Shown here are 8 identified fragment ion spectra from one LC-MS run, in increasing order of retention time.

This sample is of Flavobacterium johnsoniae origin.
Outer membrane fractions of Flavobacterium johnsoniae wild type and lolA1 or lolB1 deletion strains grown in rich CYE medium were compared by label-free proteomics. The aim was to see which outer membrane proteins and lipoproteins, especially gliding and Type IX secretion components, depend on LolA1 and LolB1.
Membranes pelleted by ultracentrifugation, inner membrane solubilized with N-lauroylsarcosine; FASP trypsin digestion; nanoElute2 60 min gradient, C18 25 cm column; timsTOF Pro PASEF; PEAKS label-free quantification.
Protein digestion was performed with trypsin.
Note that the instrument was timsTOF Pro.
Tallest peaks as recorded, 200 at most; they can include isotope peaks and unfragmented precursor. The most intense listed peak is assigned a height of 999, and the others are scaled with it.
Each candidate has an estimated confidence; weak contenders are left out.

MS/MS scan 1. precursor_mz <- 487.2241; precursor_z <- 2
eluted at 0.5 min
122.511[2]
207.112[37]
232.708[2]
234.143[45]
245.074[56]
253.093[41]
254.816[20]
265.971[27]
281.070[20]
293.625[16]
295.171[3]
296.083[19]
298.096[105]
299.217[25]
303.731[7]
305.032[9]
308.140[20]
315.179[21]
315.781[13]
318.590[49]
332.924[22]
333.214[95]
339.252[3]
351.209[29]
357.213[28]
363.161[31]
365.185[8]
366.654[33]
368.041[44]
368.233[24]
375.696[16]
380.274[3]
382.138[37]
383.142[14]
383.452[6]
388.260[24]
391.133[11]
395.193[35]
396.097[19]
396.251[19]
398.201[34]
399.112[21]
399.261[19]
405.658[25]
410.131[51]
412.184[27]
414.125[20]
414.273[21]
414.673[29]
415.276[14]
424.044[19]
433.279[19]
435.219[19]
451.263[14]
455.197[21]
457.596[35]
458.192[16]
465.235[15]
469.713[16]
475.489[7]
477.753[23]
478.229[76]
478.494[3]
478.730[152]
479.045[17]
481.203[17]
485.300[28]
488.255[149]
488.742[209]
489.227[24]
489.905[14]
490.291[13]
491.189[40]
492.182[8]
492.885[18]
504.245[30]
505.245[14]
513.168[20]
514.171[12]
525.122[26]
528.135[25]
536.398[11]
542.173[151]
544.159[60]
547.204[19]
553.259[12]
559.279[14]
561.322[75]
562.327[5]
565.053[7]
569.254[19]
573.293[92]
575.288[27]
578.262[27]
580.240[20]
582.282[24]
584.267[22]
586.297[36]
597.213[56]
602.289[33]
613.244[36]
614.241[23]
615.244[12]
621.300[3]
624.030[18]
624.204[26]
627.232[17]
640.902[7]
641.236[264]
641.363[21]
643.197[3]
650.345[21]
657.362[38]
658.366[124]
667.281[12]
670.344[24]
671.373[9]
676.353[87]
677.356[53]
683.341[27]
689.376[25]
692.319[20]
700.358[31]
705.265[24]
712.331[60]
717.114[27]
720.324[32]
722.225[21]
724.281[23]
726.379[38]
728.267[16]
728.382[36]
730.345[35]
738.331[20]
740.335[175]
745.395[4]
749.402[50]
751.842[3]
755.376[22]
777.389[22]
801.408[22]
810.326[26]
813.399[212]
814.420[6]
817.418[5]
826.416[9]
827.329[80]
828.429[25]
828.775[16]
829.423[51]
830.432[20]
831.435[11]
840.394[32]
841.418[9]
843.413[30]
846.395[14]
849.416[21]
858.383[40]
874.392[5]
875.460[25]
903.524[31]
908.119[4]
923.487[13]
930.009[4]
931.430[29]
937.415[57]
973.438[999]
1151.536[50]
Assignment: C(cam)HDEVVSK
Assignment confidence: 99%
Backbone bonds with an ion: 7 of 7
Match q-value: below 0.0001
Measured neutral mass: 972.434 Da
Peak labels:
234.14: y2 +SK
333.21: y3 +V
561.32: y5 +EV
676.35: y6 +D
813.40: y7 +H
298.10: b2 +C(cam)H
542.17: b4 +DE
641.24: b5 +V
827.33: b7 +VS
414.27: y4-H2O
398.20: y7-H2O(2+)
514.17: a4
973.44: precursor
481.20: int(HDEV)
562.33: y5+i
677.36: y6+i

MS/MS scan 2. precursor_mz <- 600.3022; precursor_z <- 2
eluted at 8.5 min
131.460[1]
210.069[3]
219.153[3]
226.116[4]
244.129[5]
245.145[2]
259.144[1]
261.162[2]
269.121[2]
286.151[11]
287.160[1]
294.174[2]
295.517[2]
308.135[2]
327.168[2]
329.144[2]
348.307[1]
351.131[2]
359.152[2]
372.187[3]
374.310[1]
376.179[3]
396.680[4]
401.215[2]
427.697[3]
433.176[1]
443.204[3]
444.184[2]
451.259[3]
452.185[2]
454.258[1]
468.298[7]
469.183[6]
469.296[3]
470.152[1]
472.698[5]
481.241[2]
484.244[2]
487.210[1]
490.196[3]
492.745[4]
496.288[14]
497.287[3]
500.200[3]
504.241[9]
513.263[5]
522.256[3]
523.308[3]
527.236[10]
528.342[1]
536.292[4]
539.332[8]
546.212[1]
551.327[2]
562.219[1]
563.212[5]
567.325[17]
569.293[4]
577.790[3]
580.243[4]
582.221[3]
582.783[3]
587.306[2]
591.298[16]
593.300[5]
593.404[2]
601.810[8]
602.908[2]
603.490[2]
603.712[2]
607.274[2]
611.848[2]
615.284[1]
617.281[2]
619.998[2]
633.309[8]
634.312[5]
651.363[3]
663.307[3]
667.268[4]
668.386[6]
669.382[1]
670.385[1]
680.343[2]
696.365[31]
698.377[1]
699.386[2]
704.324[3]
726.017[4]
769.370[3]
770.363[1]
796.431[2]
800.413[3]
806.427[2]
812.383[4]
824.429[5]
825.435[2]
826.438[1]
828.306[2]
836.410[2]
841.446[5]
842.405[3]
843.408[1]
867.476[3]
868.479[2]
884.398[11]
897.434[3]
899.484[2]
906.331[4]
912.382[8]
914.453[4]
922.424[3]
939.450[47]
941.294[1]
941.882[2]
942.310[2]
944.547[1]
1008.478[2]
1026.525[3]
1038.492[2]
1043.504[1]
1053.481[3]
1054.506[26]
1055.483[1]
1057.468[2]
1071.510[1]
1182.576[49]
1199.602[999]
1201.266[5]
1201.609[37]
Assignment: REPIAEQDNK
Assignment confidence: 90%
Backbone bonds with an ion: 7 of 9
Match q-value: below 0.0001
Measured neutral mass: 1198.590 Da
Peak labels:
376.18: y3 +DNK
504.24: y4 +Q
704.32: y6 +AE
914.45: y8 +PI
1043.50: y9 +E
522.26: y9(2+)
286.15: b2 +RE
496.29: b4 +PI
567.33: b5 +A
696.37: b6 +E
824.43: b7 +Q
939.45: b8 +D
244.13: y2-NH3
359.15: y3-NH3
487.21: y4-NH3
897.43: y8-NH3
269.12: b2-NH3
922.42: b8-NH3
539.33: a5
796.43: a7
591.30: precursor-H2O(2+)
1199.60: precursor
497.29: b4+i
825.44: b7+i
826.44: b7+2i

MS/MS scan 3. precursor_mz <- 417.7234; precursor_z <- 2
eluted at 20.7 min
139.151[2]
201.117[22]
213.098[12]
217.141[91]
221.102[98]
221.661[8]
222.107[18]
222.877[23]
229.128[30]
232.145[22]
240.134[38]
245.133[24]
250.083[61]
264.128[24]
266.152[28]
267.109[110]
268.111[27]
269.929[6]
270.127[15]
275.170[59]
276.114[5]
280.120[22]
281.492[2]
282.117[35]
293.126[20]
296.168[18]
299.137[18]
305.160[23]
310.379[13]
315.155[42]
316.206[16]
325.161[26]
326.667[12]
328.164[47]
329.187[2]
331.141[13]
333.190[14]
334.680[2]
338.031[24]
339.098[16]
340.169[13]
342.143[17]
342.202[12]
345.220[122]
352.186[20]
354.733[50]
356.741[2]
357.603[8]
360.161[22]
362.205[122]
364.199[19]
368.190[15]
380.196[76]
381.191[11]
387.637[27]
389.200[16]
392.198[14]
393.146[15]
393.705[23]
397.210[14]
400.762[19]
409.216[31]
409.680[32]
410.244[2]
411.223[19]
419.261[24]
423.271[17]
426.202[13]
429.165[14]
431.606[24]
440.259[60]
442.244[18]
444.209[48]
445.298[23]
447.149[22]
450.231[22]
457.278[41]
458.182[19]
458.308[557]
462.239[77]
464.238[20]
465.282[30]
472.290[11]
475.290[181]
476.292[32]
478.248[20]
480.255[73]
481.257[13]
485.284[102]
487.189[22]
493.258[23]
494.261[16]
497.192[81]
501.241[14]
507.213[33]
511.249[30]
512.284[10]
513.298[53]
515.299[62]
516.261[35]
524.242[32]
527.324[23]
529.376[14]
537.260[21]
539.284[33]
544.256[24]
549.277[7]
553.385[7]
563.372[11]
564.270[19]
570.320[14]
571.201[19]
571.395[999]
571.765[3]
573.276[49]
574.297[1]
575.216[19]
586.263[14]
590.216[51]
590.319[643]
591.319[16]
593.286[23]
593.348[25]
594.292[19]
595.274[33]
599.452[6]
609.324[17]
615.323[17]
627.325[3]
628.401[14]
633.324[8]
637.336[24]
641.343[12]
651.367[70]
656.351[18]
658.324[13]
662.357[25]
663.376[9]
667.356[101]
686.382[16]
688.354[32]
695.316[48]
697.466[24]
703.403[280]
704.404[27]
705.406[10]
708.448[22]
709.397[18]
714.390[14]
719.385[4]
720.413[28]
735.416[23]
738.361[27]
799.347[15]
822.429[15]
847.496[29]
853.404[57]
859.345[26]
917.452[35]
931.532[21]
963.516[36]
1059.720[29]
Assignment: MIDISQK
Assignment confidence: 98%
Backbone bonds with an ion: 5 of 6
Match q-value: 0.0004
Measured neutral mass: 833.432 Da
Peak labels:
275.17: y2 +QK
362.21: y3 +S
475.29: y4 +I
590.32: y5 +D
703.40: y6 +I
245.13: b2 +MI
360.16: b3 +D
457.28: y4-H2O
686.38: y6-NH3
217.14: a2
409.22: precursor-NH3(2+)
342.20: int(IDI)
444.21: int(DISQ)
476.29: y4+i
591.32: y5+i
704.40: y6+i
705.41: y6+2i

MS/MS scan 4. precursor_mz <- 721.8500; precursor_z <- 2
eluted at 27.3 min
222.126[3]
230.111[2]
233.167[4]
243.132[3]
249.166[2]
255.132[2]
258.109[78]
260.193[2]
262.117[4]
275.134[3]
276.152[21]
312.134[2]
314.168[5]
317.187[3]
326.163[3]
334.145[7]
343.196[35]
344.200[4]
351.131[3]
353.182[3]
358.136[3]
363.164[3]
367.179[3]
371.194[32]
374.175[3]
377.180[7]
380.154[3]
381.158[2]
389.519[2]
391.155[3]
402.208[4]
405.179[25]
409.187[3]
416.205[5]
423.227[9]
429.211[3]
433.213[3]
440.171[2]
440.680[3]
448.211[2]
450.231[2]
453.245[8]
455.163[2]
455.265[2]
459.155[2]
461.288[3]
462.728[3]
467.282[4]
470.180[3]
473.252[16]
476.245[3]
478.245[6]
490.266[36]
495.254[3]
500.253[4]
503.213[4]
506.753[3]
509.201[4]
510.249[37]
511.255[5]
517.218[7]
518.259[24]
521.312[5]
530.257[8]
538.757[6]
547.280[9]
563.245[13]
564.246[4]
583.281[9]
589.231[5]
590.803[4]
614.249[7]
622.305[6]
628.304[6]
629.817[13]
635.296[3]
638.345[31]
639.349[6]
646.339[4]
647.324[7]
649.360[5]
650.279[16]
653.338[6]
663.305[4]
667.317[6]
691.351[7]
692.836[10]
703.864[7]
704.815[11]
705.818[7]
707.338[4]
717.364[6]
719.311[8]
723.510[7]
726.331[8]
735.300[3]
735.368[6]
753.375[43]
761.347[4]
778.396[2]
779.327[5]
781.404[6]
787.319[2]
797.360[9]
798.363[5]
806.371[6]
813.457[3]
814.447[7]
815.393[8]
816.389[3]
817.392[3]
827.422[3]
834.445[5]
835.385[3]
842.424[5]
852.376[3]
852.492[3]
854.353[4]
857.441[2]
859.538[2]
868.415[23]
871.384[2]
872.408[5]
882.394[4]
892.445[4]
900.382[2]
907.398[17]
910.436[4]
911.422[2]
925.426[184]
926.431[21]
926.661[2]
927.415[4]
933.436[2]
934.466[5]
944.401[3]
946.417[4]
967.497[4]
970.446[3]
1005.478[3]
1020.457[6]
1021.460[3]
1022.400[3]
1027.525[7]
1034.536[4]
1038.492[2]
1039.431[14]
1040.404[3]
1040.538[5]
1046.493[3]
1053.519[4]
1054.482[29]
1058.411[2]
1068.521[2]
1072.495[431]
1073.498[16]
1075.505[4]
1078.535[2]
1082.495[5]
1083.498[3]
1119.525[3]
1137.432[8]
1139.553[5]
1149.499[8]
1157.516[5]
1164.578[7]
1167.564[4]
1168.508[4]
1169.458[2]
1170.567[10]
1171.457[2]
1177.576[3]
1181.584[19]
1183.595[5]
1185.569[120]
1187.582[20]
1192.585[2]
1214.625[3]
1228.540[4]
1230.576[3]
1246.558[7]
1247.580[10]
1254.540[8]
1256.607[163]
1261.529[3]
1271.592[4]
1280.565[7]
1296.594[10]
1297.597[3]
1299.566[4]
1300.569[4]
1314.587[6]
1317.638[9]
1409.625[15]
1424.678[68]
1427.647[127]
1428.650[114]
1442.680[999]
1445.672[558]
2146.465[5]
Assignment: KEINNYYQNEK
Assignment confidence: 90%
Backbone bonds with an ion: 7 of 10
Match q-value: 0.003
Measured neutral mass: 1441.685 Da
Peak labels:
276.15: y2 +EK
518.26: y4 +QN
1072.50: y8
1185.57: y9 +I
1314.59: y10 +E
925.43: b7
1053.52: b8 +Q
1167.56: b9 +N
1296.59: b10 +E
500.25: y4-H2O
663.31: y5-H2O
1054.48: y8-H2O
1139.55: a9
926.43: b7+i
1073.50: y8+i
1297.60: b10+i

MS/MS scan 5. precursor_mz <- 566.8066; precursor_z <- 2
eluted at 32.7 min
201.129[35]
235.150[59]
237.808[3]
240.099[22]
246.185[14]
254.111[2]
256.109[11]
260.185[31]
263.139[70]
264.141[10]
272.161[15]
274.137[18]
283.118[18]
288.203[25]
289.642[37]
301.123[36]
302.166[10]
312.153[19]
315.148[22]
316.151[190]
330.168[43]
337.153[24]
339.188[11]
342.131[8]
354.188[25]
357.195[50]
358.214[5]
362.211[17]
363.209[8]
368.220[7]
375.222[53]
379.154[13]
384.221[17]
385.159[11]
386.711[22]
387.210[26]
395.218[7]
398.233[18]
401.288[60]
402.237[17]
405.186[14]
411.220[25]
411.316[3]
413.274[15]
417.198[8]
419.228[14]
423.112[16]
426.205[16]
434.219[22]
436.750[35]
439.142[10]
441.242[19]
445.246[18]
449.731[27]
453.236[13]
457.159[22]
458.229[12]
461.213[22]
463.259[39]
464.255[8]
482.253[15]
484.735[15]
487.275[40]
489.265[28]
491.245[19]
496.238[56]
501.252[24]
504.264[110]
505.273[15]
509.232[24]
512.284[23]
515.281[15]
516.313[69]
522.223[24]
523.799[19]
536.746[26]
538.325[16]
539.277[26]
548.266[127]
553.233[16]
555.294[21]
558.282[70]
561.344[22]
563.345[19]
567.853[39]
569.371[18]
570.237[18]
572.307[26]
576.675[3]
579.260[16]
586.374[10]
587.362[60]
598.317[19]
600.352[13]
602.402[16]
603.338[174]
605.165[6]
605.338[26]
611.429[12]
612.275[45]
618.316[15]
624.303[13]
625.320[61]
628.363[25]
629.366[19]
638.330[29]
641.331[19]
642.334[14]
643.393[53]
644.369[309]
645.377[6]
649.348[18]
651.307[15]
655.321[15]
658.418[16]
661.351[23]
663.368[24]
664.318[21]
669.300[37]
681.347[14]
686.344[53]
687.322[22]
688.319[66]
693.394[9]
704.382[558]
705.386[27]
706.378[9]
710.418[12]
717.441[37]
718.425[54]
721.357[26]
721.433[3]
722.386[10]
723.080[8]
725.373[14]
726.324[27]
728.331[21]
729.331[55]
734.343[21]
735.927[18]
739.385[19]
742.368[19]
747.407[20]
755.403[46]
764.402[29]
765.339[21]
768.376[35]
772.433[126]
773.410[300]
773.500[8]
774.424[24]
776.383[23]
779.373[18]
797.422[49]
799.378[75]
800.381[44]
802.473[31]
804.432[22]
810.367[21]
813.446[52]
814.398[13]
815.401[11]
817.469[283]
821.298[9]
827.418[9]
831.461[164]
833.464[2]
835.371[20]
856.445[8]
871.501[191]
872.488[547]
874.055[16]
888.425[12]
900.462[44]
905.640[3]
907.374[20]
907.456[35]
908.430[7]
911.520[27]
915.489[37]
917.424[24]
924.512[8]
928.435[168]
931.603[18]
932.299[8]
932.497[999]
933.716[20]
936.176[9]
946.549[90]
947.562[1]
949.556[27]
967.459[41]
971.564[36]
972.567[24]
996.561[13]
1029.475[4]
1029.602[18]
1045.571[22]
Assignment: SIDLTVEEVK
Assignment confidence: 99%
Backbone bonds with an ion: 8 of 9
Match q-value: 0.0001
Measured neutral mass: 1131.599 Da
Peak labels:
246.19: y2 +VK
375.22: y3 +E
504.26: y4 +E
603.34: y5 +V
302.17: y5(2+)
704.38: y6 +T
817.47: y7 +L
932.50: y8 +D
1045.57: y9 +I
316.15: b3 +SID
458.23: y8-NH3(2+)
411.22: b4-H2O
312.15: int(DLT-H2O)
330.17: int(DLT)
705.39: y6+i
Another precursor seems to contribute: YVVEGANLIR/2 at m/z 567.32, with b2 263.14, y2 288.20, y3 401.29, y6 643.39, y7 772.43, y8 871.50

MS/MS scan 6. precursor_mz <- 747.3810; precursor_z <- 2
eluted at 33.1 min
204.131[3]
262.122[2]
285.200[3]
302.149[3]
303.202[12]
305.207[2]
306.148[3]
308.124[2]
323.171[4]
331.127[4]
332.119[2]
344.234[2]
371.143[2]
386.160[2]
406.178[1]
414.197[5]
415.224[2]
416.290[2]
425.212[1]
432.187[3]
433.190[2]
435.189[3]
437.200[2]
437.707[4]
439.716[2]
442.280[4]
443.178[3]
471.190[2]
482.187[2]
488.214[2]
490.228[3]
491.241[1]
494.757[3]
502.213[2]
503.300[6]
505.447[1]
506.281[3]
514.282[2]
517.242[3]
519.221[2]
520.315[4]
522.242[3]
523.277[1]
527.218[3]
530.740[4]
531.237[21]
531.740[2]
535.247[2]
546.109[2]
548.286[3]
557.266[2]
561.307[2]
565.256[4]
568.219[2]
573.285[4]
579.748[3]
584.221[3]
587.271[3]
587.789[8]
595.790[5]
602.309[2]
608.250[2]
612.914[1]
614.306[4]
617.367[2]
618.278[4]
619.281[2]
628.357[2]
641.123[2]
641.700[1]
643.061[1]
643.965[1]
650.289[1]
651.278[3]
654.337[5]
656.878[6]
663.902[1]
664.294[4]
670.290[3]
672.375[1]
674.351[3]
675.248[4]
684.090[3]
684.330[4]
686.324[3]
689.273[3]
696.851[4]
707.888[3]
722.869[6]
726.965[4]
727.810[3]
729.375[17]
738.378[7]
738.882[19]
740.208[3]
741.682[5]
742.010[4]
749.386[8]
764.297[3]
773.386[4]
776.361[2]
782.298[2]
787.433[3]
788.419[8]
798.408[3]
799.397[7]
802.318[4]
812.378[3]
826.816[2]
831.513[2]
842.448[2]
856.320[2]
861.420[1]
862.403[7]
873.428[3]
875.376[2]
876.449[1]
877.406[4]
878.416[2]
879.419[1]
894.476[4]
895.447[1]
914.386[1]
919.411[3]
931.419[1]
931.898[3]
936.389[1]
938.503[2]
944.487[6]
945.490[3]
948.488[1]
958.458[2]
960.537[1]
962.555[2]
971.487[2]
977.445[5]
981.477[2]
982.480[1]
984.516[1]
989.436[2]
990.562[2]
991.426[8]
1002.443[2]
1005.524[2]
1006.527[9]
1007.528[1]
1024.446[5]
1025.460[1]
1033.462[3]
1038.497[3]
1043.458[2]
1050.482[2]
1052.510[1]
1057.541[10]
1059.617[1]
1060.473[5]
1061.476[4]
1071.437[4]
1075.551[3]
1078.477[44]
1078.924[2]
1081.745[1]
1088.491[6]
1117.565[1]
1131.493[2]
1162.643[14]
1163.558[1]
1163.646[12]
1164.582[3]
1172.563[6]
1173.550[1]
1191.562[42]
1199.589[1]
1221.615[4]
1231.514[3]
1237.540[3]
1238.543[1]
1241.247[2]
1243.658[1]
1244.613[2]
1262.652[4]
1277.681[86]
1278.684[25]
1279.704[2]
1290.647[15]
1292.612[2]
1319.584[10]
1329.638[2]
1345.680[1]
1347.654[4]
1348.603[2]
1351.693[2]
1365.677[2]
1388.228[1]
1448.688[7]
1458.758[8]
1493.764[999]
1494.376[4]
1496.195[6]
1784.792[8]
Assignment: TDDRLEFNSIVGK
Assignment confidence: 90%
Backbone bonds with an ion: 8 of 12
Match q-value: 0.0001
Measured neutral mass: 1492.747 Da
Peak labels:
204.13: y2 +GK
303.20: y3 +V
416.29: y4 +I
1277.68: y11
696.85: y12(2+) +D
488.21: b4
877.41: b7 +LEF
1078.48: b9 +NS
1191.56: b10 +I
1347.65: b12 +VG
876.45: y8-NH3
1060.47: b9-H2O
530.74: b9-H2O(2+)
1173.55: b10-H2O
1329.64: b12-H2O
1050.48: a9
738.38: precursor-H2O(2+)
1493.76: precursor
878.42: b7+i
879.42: b7+2i
1061.48: b9-H2O+i
1278.68: y11+i

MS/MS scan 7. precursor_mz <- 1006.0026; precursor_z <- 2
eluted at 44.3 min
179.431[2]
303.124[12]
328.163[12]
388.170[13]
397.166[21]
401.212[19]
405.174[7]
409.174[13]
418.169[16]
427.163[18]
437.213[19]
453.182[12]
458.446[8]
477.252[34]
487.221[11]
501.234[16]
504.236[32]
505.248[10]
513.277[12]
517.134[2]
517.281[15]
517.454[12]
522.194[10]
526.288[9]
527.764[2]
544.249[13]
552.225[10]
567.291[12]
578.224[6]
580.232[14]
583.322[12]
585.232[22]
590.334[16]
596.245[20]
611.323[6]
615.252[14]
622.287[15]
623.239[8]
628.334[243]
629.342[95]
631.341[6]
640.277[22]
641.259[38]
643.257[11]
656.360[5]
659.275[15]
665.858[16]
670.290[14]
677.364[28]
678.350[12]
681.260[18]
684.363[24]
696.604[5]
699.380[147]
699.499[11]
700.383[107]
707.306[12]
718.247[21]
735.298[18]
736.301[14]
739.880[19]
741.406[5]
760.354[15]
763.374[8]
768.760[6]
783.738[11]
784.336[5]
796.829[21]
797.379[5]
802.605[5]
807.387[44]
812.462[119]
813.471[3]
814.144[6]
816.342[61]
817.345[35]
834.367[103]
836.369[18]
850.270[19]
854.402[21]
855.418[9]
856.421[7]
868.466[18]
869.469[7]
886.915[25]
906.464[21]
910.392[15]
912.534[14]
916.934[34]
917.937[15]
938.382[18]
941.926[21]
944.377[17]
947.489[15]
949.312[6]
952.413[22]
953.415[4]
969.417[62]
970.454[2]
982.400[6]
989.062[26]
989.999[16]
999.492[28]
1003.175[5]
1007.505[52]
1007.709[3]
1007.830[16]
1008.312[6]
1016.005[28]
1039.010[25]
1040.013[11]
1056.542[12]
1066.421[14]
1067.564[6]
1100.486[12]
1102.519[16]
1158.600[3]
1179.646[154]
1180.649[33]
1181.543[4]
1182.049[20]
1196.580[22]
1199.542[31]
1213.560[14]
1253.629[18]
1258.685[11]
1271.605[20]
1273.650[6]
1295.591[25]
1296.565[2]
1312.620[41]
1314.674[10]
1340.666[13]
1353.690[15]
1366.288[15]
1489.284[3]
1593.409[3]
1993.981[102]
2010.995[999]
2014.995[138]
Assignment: GVDTNGNPVDMVIAPENLR
Assignment confidence: 90%
Backbone bonds with an ion: 8 of 18
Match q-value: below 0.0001
Measured neutral mass: 2009.991 Da
Peak labels:
628.33: y5
699.38: y6 +A
812.46: y7 +I
677.36: y12(2+)
487.22: b5
854.40: b9
969.42: b10 +D
1100.49: b11 +M
1199.54: b12 +V
1312.62: b13 +I
513.28: y4-H2O
611.32: y5-NH3
640.28: b7-H2O
641.26: b7-NH3
952.41: b10-NH3
1181.54: b12-H2O
1295.59: b13-NH3
2011.00: precursor
629.34: y5+i
700.38: y6+i
813.47: y7+i
953.42: b10-NH3+i

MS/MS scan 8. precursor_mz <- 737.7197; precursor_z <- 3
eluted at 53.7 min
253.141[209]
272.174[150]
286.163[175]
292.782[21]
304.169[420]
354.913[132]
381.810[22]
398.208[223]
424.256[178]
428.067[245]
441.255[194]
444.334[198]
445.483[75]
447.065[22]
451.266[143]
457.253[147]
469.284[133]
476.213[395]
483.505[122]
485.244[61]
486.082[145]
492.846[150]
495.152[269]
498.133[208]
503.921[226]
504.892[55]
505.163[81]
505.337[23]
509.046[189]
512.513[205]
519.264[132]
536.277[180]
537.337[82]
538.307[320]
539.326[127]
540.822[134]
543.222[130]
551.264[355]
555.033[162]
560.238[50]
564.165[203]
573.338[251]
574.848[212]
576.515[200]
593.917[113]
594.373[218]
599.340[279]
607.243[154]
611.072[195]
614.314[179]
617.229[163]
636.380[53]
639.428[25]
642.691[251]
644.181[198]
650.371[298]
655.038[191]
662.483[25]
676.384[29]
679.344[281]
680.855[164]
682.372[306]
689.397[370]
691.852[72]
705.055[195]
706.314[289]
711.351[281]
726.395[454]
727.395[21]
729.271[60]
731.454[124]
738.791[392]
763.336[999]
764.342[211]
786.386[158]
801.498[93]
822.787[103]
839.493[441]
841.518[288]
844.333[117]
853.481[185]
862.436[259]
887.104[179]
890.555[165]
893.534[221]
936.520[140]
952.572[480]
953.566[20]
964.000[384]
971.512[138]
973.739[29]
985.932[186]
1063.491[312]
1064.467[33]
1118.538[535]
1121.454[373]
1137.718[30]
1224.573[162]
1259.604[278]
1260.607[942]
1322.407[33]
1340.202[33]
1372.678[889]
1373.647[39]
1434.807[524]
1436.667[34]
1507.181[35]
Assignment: VWQAGAILLPVNSVGVMGDER
Assignment confidence: 90%
Backbone bonds with an ion: 9 of 20
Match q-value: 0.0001
Measured neutral mass: 2210.137 Da
Peak labels:
476.21: y4
607.24: y5 +M
706.31: y6 +V
763.34: y7 +G
1063.49: y10 +NSV
1259.60: y12 +PV
1372.68: y13 +L
485.24: b4
726.40: b7 +GAI
839.49: b8 +L
952.57: b9 +L
457.25: a4
424.26: int(LPVN)
727.40: b7+i
764.34: y7+i